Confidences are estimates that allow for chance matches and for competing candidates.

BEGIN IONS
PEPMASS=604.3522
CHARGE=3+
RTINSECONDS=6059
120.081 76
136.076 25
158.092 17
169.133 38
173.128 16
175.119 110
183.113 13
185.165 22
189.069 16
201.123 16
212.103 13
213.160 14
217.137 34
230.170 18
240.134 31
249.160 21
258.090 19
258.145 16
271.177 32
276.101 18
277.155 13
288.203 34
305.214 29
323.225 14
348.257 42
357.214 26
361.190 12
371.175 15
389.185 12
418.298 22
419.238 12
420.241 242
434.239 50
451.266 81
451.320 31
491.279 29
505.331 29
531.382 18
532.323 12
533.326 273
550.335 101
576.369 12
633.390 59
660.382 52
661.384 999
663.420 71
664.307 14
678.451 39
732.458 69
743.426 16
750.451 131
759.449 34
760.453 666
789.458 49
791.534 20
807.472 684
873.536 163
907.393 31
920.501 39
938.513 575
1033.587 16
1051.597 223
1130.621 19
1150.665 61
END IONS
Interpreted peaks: 175.119: y1 +R, 288.203: y2 +L, 451.266: y3 +Y, 550.335: y4 +V, 663.420: y5 +L, 750.451: y6 +S, 807.472: y7 +G, 938.513: y8 +M, 1051.597: y9 +L, 1150.665: y10 +V, 420.241: b1 +(tmtpro)-D, 533.326: b2 +I, 661.384: b3 +Q, 760.453: b4 +V, 873.536: b5 +L, 158.092: y1-NH3, 271.177: y2-NH3, 434.239: y3-NH3, 532.323: y4-H2O, 789.458: y7-H2O, 920.501: y8-H2O, 1033.587: y9-H2O, 743.426: b4-NH3, 1130.621: b8-H2O, 505.331: a2, 633.390: a3, 732.458: a4, 173.128: internal SL-CO, 183.113: internal SL-H2O, 185.165: internal VL-CO, 189.069: internal MG, 201.123: internal SL, 213.160: internal VL, 240.134: internal GSL-H2O, 249.160: internal YL-CO, 258.090: internal MGS-H2O, 258.145: internal GSL, 276.101: internal MGS, 277.155: internal YL, 357.214: internal GSLV, 389.185: internal LMGS, 136.076: imm. Y, 305.214: cleaved tag
Likeliest peptide: (tmtpro)-DIQVLMGSLVYLR
Conf.: 99%
Mods: a TMTpro tag on the N-terminus | Chemical formula: C76[13C]7H140N18[15N]2O22S | Bond coverage: 12 of 12 | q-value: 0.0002 | Precursor neutral mass: 1810.035 Da | Order taken from the database: none

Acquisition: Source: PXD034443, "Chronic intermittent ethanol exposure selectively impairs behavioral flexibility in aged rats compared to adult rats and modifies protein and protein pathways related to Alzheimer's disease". Sample from Rattus norvegicus. The sample: material: hippocampus; time: young adult (8 weeks old at start); tmt mix: ethanol gavage and water gavage rats; fraction: 22. Digestion was done with trypsin. The peptides were measured on Q Exactive HF.